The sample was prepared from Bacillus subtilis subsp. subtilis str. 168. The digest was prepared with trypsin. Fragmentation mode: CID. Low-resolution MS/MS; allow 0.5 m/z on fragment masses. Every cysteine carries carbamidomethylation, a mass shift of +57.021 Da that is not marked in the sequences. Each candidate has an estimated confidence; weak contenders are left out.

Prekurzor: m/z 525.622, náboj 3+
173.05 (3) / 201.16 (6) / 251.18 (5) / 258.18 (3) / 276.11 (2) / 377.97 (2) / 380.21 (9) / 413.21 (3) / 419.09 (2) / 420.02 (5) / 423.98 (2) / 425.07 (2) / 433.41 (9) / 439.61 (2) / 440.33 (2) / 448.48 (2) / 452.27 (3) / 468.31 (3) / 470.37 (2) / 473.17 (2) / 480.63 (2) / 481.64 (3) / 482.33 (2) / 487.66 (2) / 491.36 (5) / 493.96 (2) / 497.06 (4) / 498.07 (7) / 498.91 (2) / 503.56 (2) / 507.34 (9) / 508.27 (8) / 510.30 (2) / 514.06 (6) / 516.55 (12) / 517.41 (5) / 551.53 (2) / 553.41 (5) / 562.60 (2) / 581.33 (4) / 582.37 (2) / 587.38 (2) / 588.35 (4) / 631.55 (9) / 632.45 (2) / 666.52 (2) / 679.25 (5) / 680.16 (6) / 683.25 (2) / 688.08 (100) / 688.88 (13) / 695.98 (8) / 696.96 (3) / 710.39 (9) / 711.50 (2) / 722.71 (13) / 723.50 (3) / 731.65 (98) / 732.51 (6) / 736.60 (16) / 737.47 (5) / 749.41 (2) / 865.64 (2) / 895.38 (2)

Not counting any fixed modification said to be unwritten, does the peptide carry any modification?
No modifications to list.

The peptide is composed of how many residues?
14 residues.

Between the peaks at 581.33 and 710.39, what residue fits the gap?
The spacing comes out at 129.06. That corresponds to glutamate (E), residue mass 129.04.

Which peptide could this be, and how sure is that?
ISLRPIGQEEFGTK
P(correct): 99%

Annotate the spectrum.
581.33 y5; 710.39 y6; 895.38 y8; 631.55 y11 2+; 688.08 y12 2+; 731.65 y13 2+; 201.16 b2; 470.37 b4; 865.64 b8; 433.41 b8 2+; 173.05 a2; 722.71 y13-H2O 2+ or y13-NH3 2+; 582.37 y5 iso1; 711.50 y6 iso1

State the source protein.
Aspartyl/glutamyl-tRNA(Asn/Gln) amidotransferase subunit B (gatB, O30509), residues 196 to 209.

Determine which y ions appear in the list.
y5, y6, y8, y11, y12 and y13.

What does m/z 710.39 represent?
m/z 710.39 is due to y6, that is, the last 6 residues (EEFGTK), charge 1+.